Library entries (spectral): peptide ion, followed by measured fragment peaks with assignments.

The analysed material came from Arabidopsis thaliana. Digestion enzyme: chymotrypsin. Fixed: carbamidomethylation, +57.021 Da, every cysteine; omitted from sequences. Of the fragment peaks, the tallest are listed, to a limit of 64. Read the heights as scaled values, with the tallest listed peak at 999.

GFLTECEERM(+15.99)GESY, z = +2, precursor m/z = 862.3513
261.125	53	?
269.102	41	?
269.113	92	y2+
318.171	36	?
318.183	124	b3+
319.179	31	?
401.216	72	b4-H2O+
417.178	24	?
419.229	147	b4+
455.178	54	y4+
520.271	48	?
530.260	149	b5-H2O+
548.255	27	?
548.271	105	b5+
602.213	35	y5+
604.228	41	?
613.230	39	?
626.254	63	b10-H2O++
654.776	24	b11-H2O++
655.769	26	?
660.760	23	?
668.769	36	?
690.289	57	b6-H2O+
695.257	43	y11-NH3++
696.794	30	?
708.301	69	b6+
719.304	31	?
731.299	29	?
751.297	61	y12-H2O++
758.316	166	y6+
760.308	131	y12++
761.801	66	?
823.352	76	?
833.847	25	y13++
837.349	36	b7+
864.159	25	?
887.358	114	y7+
908.318	24	?
948.373	29	b8-H2O+
966.383	49	b8+
1016.400	142	y8+
1037.357	39	?
1112.425	25	y9-CH4SO+
1122.487	71	b9+
1138.421	31	?
1176.426	51	y9+
1177.427	75	?
1252.495	45	b10-NH3+
1305.477	42	y10+
1326.545	64	b11+
1342.513	57	?
1406.519	274	y11+
1427.595	174	a12+
1437.595	109	?
1455.587	499	b12+
1524.610	128	b13-H2O+
1524.619	111	?
1542.622	297	b13+
1641.689	60	?
1659.689	103	?
1677.675	39	?
1687.676	38	?
1705.692	378	?
1723.694	999	prec+
Estimated confidence: 99%